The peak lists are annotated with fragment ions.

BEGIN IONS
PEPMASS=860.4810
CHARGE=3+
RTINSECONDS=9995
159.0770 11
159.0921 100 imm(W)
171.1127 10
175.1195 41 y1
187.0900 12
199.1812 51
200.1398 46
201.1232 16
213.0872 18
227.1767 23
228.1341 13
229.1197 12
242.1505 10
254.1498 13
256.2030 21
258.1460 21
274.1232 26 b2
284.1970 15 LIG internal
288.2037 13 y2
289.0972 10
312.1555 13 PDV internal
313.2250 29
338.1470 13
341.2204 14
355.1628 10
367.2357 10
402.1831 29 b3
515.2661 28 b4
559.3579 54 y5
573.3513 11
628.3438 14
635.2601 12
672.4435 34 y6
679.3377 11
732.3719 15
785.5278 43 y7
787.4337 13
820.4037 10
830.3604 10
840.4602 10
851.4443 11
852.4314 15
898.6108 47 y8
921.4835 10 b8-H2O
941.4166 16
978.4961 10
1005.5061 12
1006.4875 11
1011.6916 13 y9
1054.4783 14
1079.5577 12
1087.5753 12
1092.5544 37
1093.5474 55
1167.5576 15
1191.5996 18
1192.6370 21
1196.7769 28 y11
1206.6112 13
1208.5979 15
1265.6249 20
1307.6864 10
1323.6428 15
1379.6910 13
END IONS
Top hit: LC(cam)QILPDVEEWGQILLIGTLLR
Match confidence: confident
Modified residues: carbamidomethylation on C2
Chemical formula: C118H195N29O33S
Mass error: +0.7 ppm
Intensity explained: 38%
Bond coverage: 11 of 21
Order not shown by the fragments: L1-C2, L5-W11, G12-Q13, G18-L20

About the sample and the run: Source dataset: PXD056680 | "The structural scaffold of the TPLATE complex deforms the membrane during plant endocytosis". Species: Arabidopsis thaliana. The protein sample was treated with trypsin for digestion.